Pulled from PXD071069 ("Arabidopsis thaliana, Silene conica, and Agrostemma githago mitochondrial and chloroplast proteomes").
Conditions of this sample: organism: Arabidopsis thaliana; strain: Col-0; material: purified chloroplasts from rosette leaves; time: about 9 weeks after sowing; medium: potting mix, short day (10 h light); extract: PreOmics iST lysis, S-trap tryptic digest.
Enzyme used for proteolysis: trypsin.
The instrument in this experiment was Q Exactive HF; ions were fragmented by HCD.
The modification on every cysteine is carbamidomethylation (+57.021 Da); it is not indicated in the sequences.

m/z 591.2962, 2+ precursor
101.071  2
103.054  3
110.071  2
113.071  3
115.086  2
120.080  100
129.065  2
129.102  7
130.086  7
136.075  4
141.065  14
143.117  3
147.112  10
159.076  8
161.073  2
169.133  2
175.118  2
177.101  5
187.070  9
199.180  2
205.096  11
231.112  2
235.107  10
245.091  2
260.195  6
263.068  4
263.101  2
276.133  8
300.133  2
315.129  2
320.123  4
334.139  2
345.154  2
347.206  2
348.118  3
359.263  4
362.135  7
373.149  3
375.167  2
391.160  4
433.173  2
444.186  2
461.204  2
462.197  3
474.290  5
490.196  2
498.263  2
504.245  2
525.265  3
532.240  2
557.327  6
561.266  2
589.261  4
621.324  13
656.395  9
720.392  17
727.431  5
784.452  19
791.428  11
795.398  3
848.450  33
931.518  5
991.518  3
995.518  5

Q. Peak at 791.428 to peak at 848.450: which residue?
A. A difference of 57.022 is observed; it matches glycine (G), residue mass 57.021.

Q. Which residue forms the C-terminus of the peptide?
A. K, that is, lysine.

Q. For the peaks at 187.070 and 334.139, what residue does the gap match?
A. That is a gap of 147.069, so it matches phenylalanine (F) (residue mass 147.068).

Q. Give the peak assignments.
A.
internal GA-CO	101.071
immonium F	120.080
internal GA	129.065
y1-H2O	129.102
y1-NH3	130.086
y1	147.112
a2	159.076
internal FG-CO	177.101
b2	187.070
internal FG	205.096
internal DF-CO	235.107
y2	260.195
internal M(ox)D	263.068
internal DF	263.101
internal FGA	276.133
internal DFG	320.123
b3	334.139
y3	359.263
internal VM(ox)D	362.135
b4-H2O	373.149
internal GAVM(ox)	375.167
b4	391.160
internal AVM(ox)D	433.173
b5-H2O	444.186
internal VM(ox)DV	461.204
b5	462.197
y4	474.290
y9++	498.263
y5-CH4SO	557.327
b6	561.266
y5	621.324
y6-CH4SO	656.395
y6	720.392
y7-CH4SO	727.431
y8-CH4SO	784.452
y7	791.428
y8	848.450
y9-CH4SO	931.518
y9	995.518

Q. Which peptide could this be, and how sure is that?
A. ADFGAVM(ox)DVLK
Confidence: very high
Not ruled out: none found